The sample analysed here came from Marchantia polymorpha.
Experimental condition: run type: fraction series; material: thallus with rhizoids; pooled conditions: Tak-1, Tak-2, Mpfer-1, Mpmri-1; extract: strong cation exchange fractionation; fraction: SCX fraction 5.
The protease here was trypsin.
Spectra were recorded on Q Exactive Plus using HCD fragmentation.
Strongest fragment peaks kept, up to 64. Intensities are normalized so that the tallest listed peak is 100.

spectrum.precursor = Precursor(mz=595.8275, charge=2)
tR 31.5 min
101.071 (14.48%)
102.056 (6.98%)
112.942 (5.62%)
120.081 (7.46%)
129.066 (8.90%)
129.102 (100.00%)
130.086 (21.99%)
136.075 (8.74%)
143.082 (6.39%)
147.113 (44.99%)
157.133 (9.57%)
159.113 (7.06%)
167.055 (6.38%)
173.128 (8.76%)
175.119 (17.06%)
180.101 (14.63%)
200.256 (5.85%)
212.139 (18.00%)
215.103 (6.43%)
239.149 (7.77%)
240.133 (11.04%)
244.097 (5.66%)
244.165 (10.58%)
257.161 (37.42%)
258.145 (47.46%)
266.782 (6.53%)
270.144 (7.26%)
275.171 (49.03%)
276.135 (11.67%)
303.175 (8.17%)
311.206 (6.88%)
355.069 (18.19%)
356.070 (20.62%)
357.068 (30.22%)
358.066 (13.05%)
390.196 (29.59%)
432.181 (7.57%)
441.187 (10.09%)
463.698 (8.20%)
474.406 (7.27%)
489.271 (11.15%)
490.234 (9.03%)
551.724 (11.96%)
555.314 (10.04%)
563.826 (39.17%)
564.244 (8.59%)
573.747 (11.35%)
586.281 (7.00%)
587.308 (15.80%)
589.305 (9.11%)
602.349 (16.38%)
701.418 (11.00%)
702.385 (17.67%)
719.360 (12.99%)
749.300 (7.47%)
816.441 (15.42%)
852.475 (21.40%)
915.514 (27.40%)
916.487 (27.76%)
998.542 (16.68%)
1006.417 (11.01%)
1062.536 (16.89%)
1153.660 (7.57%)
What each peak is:
| m/z | ion |
|---|---|
| 147.113 | y1 |
| 275.171 | y2 |
| 390.196 | y3 |
| 489.271 | y4 |
| 602.349 | y5 |
| 701.418 | y6 |
| 816.441 | y7 |
| 915.514 | y8 |
| 1062.536 | y9 |
| 276.135 | b2 |
| 490.234 | b4 |
| 589.305 | b5 |
| 702.385 | b6 |
| 916.487 | b8 |
| 129.102 | y1-H2O |
| 130.086 | y1-NH3 |
| 257.161 | y2-H2O |
| 258.145 | y2-NH3 |
| 212.139 | b2-CH4SO |
| 311.206 | b3-CH4SO |
| 852.475 | b8-CH4SO |
| 563.826 | prec-CH4SO++ |
| 587.308 | prec-NH3++ |
| 101.071 | imm(Q) |
Call: KM[Oxidation]VDVLVDQK (secure)
Modified residues: oxidation on M2
Elemental formula: C51H91N13O17S
Monoisotopic mass: 1189.6377 Da
Precursor error: +2.3 ppm
Matched intensity: 61%
Cleavages seen: 9 of 9
Species: Marchantia polymorpha
Neutral mass: 1189.640 Da
Residues whose order the peaks leave open: none